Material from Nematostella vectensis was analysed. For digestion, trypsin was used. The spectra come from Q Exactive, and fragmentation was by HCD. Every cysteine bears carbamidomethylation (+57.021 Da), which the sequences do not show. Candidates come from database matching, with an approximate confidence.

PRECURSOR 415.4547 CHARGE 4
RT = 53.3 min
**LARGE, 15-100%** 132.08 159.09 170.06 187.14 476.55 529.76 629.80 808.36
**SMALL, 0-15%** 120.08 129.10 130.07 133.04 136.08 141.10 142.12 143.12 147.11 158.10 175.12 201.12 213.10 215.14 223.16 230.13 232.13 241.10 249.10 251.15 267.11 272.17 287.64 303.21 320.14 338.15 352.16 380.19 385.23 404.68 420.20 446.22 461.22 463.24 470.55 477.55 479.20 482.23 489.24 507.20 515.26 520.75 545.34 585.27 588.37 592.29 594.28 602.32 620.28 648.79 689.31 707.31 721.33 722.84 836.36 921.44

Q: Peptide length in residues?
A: 13 amino acid residues.

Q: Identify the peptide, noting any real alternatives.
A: TIWAEHLSEECKR [99%]

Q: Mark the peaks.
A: 187.14: a(2) | 159.09: imm(W) | 808.36: y(6) | 629.80: y(10)^2+ | 529.76: y(8)^2+ | 175.12: y(1) | 463.24: y(3) | 592.29: y(4) | 232.13: y(3)^2+ | 215.14: b(2) | 921.44: y(7) | 338.15: internal AEH | 287.64: y(4)-H2O^2+ | 721.33: y(5) | 303.21: y(2) | 249.10: internal EH-H2O | 267.11: internal EH | 201.12: internal LS | 461.22: y(7)^2+ | 251.15: internal HL | 585.27: y(9)-H2O^2+ | 594.28: y(9)^2+ | 404.68: y(6)^2+ | 420.20: y(10)^3+ | 482.23: y(11)^3+ | 722.84: y(11)^2+ | 446.22: y(3)-NH3 | 352.16: y(5)-H2O^2+ | 320.14: internal AEH-H2O | 520.75: y(8)-H2O^2+ | 133.04: imm(C(cam)) | 223.16: internal HL-CO | 380.19: internal EHL

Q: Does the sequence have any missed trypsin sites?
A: 1 skipped, after K12.

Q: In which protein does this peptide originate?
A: 60S ribosomal protein L3 (NEMVEDRAFT_v1g237519, A7SU78), residues 104 to 116 (other genes whose proteins hold it: 1).